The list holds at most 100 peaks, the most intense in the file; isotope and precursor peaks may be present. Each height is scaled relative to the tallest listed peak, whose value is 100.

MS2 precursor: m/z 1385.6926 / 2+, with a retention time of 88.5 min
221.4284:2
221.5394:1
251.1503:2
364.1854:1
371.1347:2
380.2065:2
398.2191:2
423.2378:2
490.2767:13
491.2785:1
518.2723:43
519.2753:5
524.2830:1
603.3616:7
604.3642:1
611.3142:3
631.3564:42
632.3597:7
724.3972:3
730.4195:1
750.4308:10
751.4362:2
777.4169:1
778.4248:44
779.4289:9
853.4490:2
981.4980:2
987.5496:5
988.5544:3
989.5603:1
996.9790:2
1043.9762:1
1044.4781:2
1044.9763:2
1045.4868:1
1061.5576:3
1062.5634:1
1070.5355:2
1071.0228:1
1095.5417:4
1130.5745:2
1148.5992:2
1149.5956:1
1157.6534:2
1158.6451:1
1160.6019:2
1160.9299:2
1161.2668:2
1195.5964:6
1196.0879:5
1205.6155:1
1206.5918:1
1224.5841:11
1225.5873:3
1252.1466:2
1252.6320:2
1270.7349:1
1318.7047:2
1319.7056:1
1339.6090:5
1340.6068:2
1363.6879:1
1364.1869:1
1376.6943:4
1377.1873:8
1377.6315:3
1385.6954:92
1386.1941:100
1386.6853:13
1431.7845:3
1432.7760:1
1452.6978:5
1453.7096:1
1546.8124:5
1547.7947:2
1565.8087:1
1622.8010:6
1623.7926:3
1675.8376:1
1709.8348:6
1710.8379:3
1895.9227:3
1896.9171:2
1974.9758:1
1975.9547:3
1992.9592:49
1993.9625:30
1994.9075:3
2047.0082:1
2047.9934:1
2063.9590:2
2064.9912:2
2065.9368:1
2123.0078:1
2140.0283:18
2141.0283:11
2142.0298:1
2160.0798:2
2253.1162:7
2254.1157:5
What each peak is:
m/z 423.2378: y3
m/z 524.2830: y4
m/z 611.3142: y5
m/z 724.3972: y6
m/z 853.4490: y7
m/z 981.4980: y8
m/z 1095.5417: y9
m/z 1224.5841: y10
m/z 1339.6090: y11
m/z 1452.6978: y12
m/z 1565.8087: y13
m/z 1622.8010: y14
m/z 1709.8348: y15
m/z 1895.9227: y16
m/z 1992.9592: y17
m/z 996.9790: y17++
m/z 2140.0283: y18
m/z 1070.5355: y18++
m/z 2253.1162: y19
m/z 1195.5964: y20++
m/z 1252.1466: y21++
m/z 518.2723: b5
m/z 631.3564: b6
m/z 778.4248: b7
m/z 1061.5576: b9
m/z 1148.5992: b10
m/z 1205.6155: b11
m/z 1318.7047: b12
m/z 1431.7845: b13
m/z 1546.8124: b14
m/z 1675.8376: b15
m/z 2047.0082: b18
m/z 2160.0798: b19
m/z 1206.5918: y10-H2O
m/z 1547.7947: y13-H2O
m/z 1974.9758: y17-H2O
m/z 1975.9547: y17-NH3
m/z 364.1854: b4-NH3
m/z 1130.5745: b10-H2O
m/z 490.2767: a5
m/z 603.3616: a6
m/z 750.4308: a7
m/z 1376.6943: p-H2O++
m/z 1385.6954: p++
m/z 251.1503: internal LH
m/z 398.2191: internal HLF
m/z 491.2785: a5 M+1
m/z 519.2753: b5 M+1
m/z 604.3642: a6 M+1
m/z 632.3597: b6 M+1
m/z 751.4362: a7 M+1
m/z 779.4289: b7 M+1
m/z 1062.5634: b9 M+1
m/z 1149.5956: b10 M+1
m/z 1196.0879: y20++ M+1
m/z 1225.5873: y10 M+1
m/z 1319.7056: b12 M+1
m/z 1340.6068: y11 M+1
m/z 1377.1873: p-H2O++ M+1
m/z 1386.1941: p++ M+1
m/z 1386.6853: p++ M+2
m/z 1432.7760: b13 M+1
m/z 1453.7096: y12 M+1
m/z 1623.7926: y14 M+1
m/z 1710.8379: y15 M+1
m/z 1896.9171: y16 M+1
m/z 1993.9625: y17 M+1
m/z 2141.0283: y18 M+1
m/z 2142.0298: y18 M+2
m/z 2254.1157: y19 M+1
Best hit: (pyro)-QGVLHLFPWSGIIDENQELSTTFR
Conf.: secure
Molecular formula: C127H188N32O38; Calculated mass: 2769.3762 Da; Share of listed intensity explained: 93%; Bonds covered: 19 of 23; From protein: Proline dehydrogenase (PSYICH_LOCUS14308, A0A9P0D8L2); Taxon: Psylliodes chrysocephalus; Observed mass: 2769.371 Da; Order not fixed by the main ion series: Q1-V3, T22-R24

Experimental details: This one is from Psylliodes chrysocephalus. Experimental condition: material: whole body, adult females (pool of 4). Proteolysis was carried out with trypsin. Run on Q Exactive, fragmented with HCD.